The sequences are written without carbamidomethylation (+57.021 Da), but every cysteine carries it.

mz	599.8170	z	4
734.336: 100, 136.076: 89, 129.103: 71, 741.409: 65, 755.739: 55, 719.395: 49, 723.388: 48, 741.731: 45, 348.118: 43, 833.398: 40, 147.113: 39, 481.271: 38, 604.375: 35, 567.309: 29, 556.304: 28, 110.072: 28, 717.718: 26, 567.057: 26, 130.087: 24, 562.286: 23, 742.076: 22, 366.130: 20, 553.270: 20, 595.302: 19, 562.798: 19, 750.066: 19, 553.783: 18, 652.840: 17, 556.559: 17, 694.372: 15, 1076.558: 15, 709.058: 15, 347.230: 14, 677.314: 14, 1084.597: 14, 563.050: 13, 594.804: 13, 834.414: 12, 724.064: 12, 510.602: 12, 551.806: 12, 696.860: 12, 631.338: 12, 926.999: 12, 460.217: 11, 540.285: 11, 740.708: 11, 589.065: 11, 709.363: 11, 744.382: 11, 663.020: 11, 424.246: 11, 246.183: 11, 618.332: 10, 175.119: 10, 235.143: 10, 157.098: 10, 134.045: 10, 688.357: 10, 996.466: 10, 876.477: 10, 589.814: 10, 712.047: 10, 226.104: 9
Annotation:
  147.113 y1 +K
  246.183 y2 +V
  347.230 y3 +T
  719.395 y7
  424.246 y8 2+ +K
  481.271 y9 2+ +N
  1076.558 y10 +D
  876.477 y16 2+
  926.999 y17 2+ +T
  618.332 y17 3+
  694.372 y19 3+ +GK(+43.01)
  723.388 y20 3+ +S
  755.739 y21 3+ +P
  567.057 y21 4+
  553.783 b10 2+
  129.103 y1-H2O
  130.087 y1-NH3
  709.363 b13-H2O 2+
  110.072 H immonium
  567.309 y21 4+ isotope
Best candidate: MPSGK(+43.01)TARPHITDNKDGTVTVK
Reliability: about even, 45%
Lower-ranked matches: (+43.01)-MPSGKTARPHITDNKDGTVTVK (about even, 40%)
Neutral mass: 2395.239 Da

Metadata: The study covers Anolis carolinensis and Pogona vitticeps. The sample: material: back skin. The digestion used trypsin. Spectra from Orbitrap Exploris 480, fragmentation method HCD.